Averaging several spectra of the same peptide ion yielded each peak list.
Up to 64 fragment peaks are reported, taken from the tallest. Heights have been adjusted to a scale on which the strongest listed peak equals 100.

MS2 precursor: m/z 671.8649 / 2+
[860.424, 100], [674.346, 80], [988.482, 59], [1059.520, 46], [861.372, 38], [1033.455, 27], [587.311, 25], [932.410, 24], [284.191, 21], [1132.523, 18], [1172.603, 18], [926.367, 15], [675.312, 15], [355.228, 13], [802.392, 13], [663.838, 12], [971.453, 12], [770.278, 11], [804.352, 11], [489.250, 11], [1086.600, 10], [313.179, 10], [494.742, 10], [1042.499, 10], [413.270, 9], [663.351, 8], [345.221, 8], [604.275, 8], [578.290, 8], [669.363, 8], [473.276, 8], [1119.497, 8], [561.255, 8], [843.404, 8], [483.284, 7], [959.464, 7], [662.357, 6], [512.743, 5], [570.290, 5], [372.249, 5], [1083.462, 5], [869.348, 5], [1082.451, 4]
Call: AVLAQWSNQGIR
Reliability: very high
Lower-ranked matches: nothing close
Mods: none; Molecular formula: C59H95N19O17; Intensity explained: 63%; Residues whose order the peaks leave open: A1-V2, G10-R12
Marked peaks:
m/z 345.221: y3
m/z 473.276: y4
m/z 587.311: y5
m/z 674.346: y6
m/z 860.424: y7
m/z 988.482: y8
m/z 494.742: y8++
m/z 1059.520: y9
m/z 1172.603: y10
m/z 284.191: b3
m/z 355.228: b4
m/z 483.284: b5
m/z 669.363: b6
m/z 570.290: y5-NH3
m/z 843.404: y7-NH3
m/z 971.453: y8-NH3
m/z 1042.499: y9-NH3
m/z 578.290: y10-NH3++
m/z 663.351: p-NH3++
m/z 313.179: internal LAQ

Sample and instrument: Source organism: Zea mays. The fragments were produced by CID.